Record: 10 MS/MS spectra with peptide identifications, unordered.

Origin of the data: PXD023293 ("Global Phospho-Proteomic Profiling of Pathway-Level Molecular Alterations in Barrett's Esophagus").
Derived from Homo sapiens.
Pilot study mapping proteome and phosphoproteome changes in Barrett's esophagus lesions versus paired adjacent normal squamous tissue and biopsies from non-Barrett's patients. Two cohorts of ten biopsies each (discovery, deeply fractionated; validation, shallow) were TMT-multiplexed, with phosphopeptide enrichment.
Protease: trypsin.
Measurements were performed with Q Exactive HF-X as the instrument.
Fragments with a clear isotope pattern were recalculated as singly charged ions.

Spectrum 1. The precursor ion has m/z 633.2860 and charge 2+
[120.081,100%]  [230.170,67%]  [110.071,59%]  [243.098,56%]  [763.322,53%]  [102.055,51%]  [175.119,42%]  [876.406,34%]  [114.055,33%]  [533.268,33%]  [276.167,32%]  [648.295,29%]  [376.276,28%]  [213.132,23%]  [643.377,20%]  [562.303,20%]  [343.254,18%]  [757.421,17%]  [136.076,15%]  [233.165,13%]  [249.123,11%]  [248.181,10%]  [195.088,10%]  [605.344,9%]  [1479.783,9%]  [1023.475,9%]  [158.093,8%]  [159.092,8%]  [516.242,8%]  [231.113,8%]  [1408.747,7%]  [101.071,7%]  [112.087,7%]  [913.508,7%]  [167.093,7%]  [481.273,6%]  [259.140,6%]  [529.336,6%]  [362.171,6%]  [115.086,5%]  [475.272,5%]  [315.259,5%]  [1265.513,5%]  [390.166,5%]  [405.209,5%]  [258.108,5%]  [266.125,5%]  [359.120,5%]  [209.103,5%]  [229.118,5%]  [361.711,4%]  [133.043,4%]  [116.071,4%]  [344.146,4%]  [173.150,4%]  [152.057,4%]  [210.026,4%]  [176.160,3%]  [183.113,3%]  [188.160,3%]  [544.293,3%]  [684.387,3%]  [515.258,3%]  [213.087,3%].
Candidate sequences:
#1 [+42.0106]-AEFLDDQETR (secure)
Formula: C53H80N14O22; Error: +0.2 ppm; Bond coverage: 9 of 9; Taxon: Homo sapiens
Identified fragments: immonium Q at 101.07; immonium E at 102.06; immonium R-NH3 at 112.09; b1 at 114.06; immonium F at 120.08; y1-NH3 at 158.09; y1 at 175.12; internal LD at 229.12; b2 at 243.10; internal QE at 258.11; y2-NH3 at 259.14; y2 at 276.17; internal LDD at 344.15; internal DDQ at 359.12; a3 at 362.17; b3 at 390.17; y3 at 405.21; y4-H2O at 515.26; y4-NH3 at 516.24; y4 at 533.27; y5 at 648.30; y6 at 763.32; y7 at 876.41; y8 at 1023.48

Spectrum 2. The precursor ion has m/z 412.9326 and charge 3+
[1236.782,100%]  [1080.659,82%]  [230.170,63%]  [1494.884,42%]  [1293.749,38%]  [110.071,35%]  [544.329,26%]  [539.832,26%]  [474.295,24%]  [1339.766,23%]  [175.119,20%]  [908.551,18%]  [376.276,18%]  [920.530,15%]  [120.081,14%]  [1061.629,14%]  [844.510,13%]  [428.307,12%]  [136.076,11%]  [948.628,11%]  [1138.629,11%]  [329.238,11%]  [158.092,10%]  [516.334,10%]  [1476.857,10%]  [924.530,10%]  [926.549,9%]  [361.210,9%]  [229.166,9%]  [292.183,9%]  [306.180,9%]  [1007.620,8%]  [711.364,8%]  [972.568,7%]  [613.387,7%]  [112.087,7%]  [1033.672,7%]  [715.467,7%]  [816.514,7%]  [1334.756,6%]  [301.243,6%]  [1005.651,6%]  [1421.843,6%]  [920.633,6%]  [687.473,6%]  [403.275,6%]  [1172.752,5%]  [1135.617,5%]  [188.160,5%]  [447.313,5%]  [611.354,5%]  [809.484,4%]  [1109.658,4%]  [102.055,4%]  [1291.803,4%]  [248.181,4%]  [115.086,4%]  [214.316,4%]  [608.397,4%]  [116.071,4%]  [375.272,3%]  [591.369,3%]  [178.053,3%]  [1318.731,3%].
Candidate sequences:
#1 [+229.1629]-VVYK[+229.1629]GGR (probable)
Formula: C51[13C]8H99N13[15N]2O13; Error: +0.3 ppm; Bond coverage: 6 of 6; Taxon: Homo sapiens
Identified fragments: immonium R-NH3 at 112.09; immonium Y at 136.08; y1-NH3 at 158.09; y1 at 175.12; tag ion at 230.17; a1 at 301.24; b1 at 329.24; b2 at 428.31; b3 at 591.37; y5 at 809.48; y6 at 908.55; a4 at 920.63; b4 at 948.63; b5 at 1005.65; precursor at 1236.78

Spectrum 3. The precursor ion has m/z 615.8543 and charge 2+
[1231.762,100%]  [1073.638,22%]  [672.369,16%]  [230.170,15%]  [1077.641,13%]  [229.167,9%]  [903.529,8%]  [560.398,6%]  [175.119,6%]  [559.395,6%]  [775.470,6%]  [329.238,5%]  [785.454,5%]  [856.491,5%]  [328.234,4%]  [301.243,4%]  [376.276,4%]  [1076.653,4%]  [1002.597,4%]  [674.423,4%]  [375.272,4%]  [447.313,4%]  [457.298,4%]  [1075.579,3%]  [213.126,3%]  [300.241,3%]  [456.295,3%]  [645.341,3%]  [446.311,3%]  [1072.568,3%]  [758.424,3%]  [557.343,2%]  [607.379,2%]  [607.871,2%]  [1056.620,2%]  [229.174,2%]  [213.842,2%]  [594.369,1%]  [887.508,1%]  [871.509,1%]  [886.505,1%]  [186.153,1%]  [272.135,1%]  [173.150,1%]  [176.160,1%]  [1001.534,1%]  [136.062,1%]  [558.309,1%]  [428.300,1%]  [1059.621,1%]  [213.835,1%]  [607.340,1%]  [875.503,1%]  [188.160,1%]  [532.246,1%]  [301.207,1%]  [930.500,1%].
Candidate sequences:
#1 [+229.1629]-AGAESILANR (probable)
Formula: C49[13C]4H92N15[15N]O17; Error: +0.8 ppm; Bond coverage: 6 of 9; Taxon: Homo sapiens
Identified fragments: y1 at 175.12; tag ion at 230.17; y2-NH3 at 272.14; b1 at 301.21; b4 at 558.31; precursor-NH3(2+) at 607.34; b5 at 645.34; b6 at 758.42; b7 at 871.51; y9 at 930.50

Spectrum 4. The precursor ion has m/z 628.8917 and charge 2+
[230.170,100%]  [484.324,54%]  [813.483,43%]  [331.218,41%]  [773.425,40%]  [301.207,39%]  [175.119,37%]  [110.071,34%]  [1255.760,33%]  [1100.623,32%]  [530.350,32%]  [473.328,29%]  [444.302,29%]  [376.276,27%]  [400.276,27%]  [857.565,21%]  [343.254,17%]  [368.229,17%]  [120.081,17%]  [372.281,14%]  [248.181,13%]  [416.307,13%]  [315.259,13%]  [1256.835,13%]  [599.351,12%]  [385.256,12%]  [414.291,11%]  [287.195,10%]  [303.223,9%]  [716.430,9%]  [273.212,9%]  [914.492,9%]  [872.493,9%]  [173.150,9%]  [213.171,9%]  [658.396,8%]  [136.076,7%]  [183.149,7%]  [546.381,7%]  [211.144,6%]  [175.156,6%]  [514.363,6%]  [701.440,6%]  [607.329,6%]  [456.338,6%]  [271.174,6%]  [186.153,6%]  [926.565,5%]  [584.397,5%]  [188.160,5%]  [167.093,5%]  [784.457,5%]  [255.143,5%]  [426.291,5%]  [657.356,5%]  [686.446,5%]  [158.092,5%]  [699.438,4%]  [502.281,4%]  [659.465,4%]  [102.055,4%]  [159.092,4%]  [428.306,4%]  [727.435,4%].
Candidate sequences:
#1 [+229.1629]-TLPWGPK[+229.1629] (secure)
Formula: C55[13C]8H99N11[15N]2O13; Error: -0.5 ppm; Bond coverage: 6 of 6; Taxon: Homo sapiens
Identified fragments: immonium W at 159.09; tag ion at 230.17; a1 at 303.22; b1 at 331.22; y1 at 376.28; a2 at 416.31; b2-H2O at 426.29; b2 at 444.30; y2 at 473.33; y3 at 530.35; a4 at 699.44; y4 at 716.43; b4 at 727.44; b5 at 784.46; y5 at 813.48; y6 at 926.57

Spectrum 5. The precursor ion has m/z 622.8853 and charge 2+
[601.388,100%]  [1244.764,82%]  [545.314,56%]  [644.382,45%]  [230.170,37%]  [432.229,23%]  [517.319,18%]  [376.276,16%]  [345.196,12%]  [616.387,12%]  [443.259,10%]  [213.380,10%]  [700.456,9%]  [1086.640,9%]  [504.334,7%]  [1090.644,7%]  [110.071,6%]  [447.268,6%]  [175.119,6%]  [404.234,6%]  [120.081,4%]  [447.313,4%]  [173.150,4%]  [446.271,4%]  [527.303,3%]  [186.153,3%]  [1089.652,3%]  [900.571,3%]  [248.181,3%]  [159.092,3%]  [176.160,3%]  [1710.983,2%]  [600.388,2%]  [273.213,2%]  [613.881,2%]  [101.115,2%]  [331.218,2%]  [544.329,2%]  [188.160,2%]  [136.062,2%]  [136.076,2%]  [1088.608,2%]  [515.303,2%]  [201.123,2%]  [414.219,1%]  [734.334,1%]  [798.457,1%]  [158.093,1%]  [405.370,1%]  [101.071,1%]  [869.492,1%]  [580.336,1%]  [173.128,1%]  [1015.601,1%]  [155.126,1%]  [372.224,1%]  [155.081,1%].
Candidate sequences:
#1 [+229.1629]-DSLVPGAK[+229.1629] (secure)
Formula: C50[13C]8H99N11[15N]2O16; Error: +1.5 ppm; Bond coverage: 7 of 7; Taxon: Homo sapiens
Identified fragments: internal PG at 155.08; internal SL-CO at 173.13; internal SL at 201.12; tag ion at 230.17; b1 at 345.20; y1 at 376.28; a2 at 404.23; b2-H2O at 414.22; b2 at 432.23; y2 at 447.31; y3 at 504.33; a3 at 517.32; b3-H2O at 527.30; b3 at 545.31; y4 at 601.39; precursor-H2O(2+) at 613.88; a4 at 616.39; b4 at 644.38; y5 at 700.46; b6 at 798.46; b7 at 869.49; y7 at 900.57; precursor at 1244.76

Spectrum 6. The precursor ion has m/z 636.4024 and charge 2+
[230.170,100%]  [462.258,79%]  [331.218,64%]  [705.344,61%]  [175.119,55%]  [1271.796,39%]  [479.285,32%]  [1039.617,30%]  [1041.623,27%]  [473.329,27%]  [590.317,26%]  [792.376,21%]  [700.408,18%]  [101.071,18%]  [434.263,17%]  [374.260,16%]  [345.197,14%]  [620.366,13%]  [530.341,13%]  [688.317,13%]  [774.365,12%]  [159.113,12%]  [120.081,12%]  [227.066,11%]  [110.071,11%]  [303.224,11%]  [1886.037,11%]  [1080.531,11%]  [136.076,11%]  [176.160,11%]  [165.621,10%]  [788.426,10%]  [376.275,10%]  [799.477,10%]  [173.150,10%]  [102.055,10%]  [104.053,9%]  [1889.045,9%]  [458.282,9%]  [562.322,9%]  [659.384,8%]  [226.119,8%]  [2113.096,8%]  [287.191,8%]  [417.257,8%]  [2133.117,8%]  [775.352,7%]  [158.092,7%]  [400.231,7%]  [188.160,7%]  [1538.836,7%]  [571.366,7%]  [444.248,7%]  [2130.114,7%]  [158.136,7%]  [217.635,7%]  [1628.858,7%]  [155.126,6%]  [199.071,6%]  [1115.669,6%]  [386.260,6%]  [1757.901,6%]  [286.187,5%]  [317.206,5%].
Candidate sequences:
#1 [+229.1629]-DLLEVPK[+229.1629] (probable)
Formula: C53[13C]8H104N10[15N]2O16; Error: +0.0 ppm; Bond coverage: 6 of 6; Taxon: Homo sapiens
Identified fragments: immonium E at 102.06; tag ion at 230.17; a1 at 317.21; b1 at 345.20; y1 at 376.28; b2 at 458.28; y2 at 473.33; b3 at 571.37; b4 at 700.41; b5 at 799.48; precursor at 1271.80

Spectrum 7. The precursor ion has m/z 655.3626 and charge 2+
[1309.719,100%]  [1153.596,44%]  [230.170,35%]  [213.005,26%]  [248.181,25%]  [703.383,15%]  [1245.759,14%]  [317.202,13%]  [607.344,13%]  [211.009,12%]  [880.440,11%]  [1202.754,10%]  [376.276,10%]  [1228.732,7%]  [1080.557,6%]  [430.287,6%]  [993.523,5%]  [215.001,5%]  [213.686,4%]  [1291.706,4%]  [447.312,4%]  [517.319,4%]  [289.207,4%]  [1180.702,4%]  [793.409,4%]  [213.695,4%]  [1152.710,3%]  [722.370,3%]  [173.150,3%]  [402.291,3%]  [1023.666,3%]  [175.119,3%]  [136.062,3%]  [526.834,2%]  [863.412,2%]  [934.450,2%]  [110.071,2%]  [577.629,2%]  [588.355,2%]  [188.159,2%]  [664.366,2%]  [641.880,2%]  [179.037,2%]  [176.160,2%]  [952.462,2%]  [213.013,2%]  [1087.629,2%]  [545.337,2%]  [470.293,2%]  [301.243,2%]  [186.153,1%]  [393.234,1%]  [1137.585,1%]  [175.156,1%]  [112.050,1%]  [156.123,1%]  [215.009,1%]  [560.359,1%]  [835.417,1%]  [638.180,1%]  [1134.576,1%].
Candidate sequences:
#1 [+229.1629]-SISADC[+57.0215]AK[+229.1629] (secure)
Formula: C49[13C]8H98N12[15N]2O18S; Error: -0.5 ppm; Bond coverage: 7 of 7; Taxon: Homo sapiens
Identified fragments: tag ion at 230.17; a1 at 289.21; b1 at 317.20; y1 at 376.28; a2 at 402.29; b2 at 430.29; y2 at 447.31; b3 at 517.32; a4 at 560.36; b4 at 588.36; y3 at 607.34; b5 at 703.38; y4 at 722.37; y5 at 793.41; a6 at 835.42; b6 at 863.41; y6 at 880.44; b7 at 934.45; y7 at 993.52; precursor at 1309.72

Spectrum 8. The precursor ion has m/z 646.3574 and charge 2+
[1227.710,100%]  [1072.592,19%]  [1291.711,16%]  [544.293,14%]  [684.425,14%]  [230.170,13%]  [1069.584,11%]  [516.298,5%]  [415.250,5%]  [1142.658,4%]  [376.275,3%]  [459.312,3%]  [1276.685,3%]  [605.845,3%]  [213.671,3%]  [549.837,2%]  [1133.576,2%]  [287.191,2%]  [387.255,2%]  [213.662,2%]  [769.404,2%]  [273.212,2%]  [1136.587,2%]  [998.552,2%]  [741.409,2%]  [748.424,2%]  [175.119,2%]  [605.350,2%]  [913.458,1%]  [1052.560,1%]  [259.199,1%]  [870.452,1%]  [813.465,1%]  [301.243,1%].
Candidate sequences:
#1 [+229.1629]-GQEPQM[+15.9949]K[+229.1629] (probable)
Formula: C49[13C]8H96N12[15N]2O17S; Error: -0.4 ppm; Bond coverage: 5 of 6; Taxon: Homo sapiens
Identified fragments: tag ion at 230.17; a1 at 259.20; b1 at 287.19; y1 at 376.28; a2 at 387.26; b2 at 415.25; y2-CH4SO at 459.31; a3 at 516.30; b3 at 544.29; y4-CH4SO at 684.43; a5 at 741.41; y4 at 748.42; b5 at 769.40; y5-CH4SO at 813.47; precursor at 1291.71

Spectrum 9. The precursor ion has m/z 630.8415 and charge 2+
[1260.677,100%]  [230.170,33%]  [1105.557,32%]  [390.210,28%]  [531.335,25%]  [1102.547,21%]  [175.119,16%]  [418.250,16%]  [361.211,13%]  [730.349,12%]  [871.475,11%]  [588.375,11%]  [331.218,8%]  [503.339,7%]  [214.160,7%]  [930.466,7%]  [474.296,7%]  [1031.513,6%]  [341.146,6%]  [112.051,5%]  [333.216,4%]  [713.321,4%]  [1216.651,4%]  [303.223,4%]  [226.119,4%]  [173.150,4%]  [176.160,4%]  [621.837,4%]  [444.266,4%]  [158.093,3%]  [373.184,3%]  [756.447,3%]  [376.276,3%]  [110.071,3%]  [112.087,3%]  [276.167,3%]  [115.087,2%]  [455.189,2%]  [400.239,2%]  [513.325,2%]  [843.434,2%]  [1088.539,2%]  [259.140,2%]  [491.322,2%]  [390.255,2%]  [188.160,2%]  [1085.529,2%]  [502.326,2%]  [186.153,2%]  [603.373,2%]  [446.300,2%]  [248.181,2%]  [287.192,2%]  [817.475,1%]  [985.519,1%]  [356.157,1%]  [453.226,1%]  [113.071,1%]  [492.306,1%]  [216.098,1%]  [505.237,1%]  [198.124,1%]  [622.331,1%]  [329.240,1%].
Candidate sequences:
#1 [+229.1629]-TSLPQDNTR (secure)
Formula: C49[13C]4H90N15[15N]O19; Error: +0.9 ppm; Bond coverage: 7 of 8; Taxon: Homo sapiens
Identified fragments: immonium R-NH3 at 112.09; y1-NH3 at 158.09; y1 at 175.12; tag ion at 230.17; y2-NH3 at 259.14; y2 at 276.17; a1 at 303.22; b1 at 331.22; internal PQD at 341.15; y3-NH3 at 373.18; y3 at 390.21; a2 at 390.26; b2-H2O at 400.24; b2 at 418.25; internal PQDN at 455.19; a3 at 503.34; y4 at 505.24; b3-H2O at 513.33; b3 at 531.34; precursor-H2O(2+) at 621.84; precursor-NH3(2+) at 622.33; y6-NH3 at 713.32; y6 at 730.35; b5 at 756.45; y7 at 843.43; b6 at 871.48; y8 at 930.47; b7 at 985.52; precursor at 1260.68

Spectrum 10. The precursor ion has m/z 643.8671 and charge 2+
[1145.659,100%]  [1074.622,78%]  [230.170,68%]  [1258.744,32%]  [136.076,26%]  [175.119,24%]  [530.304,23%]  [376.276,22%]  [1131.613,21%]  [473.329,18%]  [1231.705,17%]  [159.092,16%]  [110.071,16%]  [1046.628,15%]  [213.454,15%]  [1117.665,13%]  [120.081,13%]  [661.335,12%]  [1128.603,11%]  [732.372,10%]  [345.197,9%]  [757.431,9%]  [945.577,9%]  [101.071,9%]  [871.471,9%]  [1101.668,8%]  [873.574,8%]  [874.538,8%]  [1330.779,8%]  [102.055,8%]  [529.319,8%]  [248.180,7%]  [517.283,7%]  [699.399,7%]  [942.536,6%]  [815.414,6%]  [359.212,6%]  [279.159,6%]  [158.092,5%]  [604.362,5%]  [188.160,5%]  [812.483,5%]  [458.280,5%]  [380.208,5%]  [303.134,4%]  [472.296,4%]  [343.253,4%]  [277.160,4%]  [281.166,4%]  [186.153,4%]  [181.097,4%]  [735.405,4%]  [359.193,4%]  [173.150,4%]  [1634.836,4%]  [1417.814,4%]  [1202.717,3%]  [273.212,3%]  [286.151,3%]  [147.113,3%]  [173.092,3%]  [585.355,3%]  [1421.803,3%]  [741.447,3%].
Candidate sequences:
#1 [+229.1629]-DLALDGGLQR (probable)
Formula: C52[13C]4H96N15[15N]O18; Error: +0.3 ppm; Bond coverage: 6 of 9; Taxon: Homo sapiens
Identified fragments: immonium Q at 101.07; y1-NH3 at 158.09; y1 at 175.12; tag ion at 230.17; y2-NH3 at 286.15; b1 at 345.20; b2 at 458.28; b3 at 529.32; y5 at 530.30; b5 at 757.43; b7 at 871.47; y9 at 942.54